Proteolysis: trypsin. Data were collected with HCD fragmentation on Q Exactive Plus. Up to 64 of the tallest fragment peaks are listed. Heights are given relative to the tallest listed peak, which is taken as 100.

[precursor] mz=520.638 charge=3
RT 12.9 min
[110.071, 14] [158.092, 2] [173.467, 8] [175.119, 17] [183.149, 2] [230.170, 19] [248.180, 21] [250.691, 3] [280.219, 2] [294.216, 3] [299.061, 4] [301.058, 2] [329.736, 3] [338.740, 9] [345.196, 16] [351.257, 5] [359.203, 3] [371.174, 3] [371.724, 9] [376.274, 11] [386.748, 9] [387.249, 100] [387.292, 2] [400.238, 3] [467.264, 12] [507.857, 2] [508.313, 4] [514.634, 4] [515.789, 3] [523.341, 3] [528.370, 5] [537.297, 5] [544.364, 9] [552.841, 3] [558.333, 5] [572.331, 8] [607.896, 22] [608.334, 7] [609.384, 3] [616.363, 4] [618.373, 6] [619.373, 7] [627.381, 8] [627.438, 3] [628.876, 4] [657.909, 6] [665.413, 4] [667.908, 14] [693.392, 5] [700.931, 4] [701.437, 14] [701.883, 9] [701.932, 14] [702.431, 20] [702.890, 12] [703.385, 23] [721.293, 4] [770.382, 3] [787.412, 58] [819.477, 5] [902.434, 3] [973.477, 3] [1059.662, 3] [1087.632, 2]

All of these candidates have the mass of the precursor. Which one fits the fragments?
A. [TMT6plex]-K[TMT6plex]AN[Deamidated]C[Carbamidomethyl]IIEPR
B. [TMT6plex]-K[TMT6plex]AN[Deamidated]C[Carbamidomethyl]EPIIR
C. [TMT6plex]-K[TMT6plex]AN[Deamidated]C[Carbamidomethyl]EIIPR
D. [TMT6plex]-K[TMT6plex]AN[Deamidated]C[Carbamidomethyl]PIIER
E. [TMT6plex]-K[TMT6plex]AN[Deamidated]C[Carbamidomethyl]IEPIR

Pick D, [TMT6plex]-K[TMT6plex]AN[Deamidated]C[Carbamidomethyl]PIIER.

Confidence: 0.99
Fragment assignments:
b3(2+) 387.249
y6 787.412
intact tag 230.170
y1 175.119
b4(2+) 467.264
b6(2+) 572.331
y5 627.381
b8(2+) 693.392
b7(2+) 628.876
p-H2O(3+) 514.634
b1(2+) 294.216
y6-NH3 770.382
y7 902.434
b2(2+) 329.736
b5(2+) 515.789
internal C[Carbamidomethyl]PI 371.174
y8 973.477
y1-NH3 158.092